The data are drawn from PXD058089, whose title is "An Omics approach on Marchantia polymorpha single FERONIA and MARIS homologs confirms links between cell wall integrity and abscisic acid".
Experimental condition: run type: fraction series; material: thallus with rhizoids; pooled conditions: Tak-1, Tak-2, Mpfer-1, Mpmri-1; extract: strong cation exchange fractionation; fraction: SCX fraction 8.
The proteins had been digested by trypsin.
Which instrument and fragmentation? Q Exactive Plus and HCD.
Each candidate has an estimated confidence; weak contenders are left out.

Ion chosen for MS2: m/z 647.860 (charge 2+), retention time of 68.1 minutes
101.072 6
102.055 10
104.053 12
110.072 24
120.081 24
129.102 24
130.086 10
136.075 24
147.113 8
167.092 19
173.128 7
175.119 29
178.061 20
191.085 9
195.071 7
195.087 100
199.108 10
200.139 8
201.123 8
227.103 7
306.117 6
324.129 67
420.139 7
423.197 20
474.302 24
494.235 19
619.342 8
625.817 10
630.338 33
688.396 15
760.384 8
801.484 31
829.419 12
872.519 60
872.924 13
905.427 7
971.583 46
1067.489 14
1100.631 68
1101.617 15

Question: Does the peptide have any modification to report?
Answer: No, there is none to report.

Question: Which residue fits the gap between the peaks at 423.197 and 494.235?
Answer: The spacing comes out at 71.038. That corresponds to alanine (A), residue mass 71.037.

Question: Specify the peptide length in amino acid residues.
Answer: It has 12 residues.

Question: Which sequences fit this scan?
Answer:
- GHEVAIVDSLVR, near certain, 99%

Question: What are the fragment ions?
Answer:
195.09 → b2
1100.63 → y10
324.13 → b3
872.52 → y8
971.58 → y9
801.48 → y7
175.12 → y1
110.07 → imm(H)
474.30 → y4
423.20 → b4
494.24 → b5
167.09 → a2
688.40 → y6
102.06 → imm(E)
201.12 → internal-SL
619.34 → y11(2+)
173.13 → internal-SL-CO
306.12 → b3-H2O

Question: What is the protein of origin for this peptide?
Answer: NAD-dependent epimerase/dehydratase domain-containing protein (AXG93_1757s1090, A0A176WNV3), residues 119 to 130.

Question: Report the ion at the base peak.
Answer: The annotation at m/z 195.087 is b2, which stands for the first 2 residues (GH), charge 1+.

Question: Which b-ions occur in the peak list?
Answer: b2, b3, b4 and b5.

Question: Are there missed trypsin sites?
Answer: Missed sites: 0.